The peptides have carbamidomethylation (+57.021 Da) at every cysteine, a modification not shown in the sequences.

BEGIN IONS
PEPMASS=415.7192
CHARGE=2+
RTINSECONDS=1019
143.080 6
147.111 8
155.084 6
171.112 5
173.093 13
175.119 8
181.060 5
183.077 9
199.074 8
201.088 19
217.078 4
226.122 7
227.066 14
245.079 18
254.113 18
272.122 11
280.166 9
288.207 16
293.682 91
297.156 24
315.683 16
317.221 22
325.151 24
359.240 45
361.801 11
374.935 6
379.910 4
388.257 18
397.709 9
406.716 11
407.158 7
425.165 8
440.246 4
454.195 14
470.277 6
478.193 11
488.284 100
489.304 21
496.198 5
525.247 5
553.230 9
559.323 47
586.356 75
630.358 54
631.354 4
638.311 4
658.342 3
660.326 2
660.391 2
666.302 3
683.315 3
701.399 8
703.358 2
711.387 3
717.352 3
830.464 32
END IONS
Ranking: {"EAAAEALR": "very likely, 90%"}
Modifications: none; Theoretical neutral mass: 829.4294 Da; Mass error: -6.7 ppm; Share of listed intensity explained: 48%; Neutral mass: 829.424 Da; Stretches of unproven order: none
Matched peaks: a_2 173.093 | y_1 175.119 | b_2-H2O 183.077 | b_2 201.088 | b_3-H2O 254.113 | b_3 272.122 | y_5^2 280.166 | y_2 288.207 | y_6^2 315.683 | b_4-H2O 325.151 | y_3 359.240 | precursor-H2O^2 406.716 | b_5-H2O 454.195 | y_4-H2O 470.277 | y_4 488.284 | y_5 559.323 | y_6 630.358 | b_7-H2O 638.311 | y_7 701.399

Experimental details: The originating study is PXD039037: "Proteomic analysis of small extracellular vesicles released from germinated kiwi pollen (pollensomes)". Organism(s): Actinidia chinensis. Recorded for this sample: material: extracellular vesicles from pollen; treatment: germinated pollen; medium: germination medium (10% sucrose, boric acid, calcium nitrate). Peptides were generated by digestion with trypsin. The instrument in this experiment was TripleTOF 6600.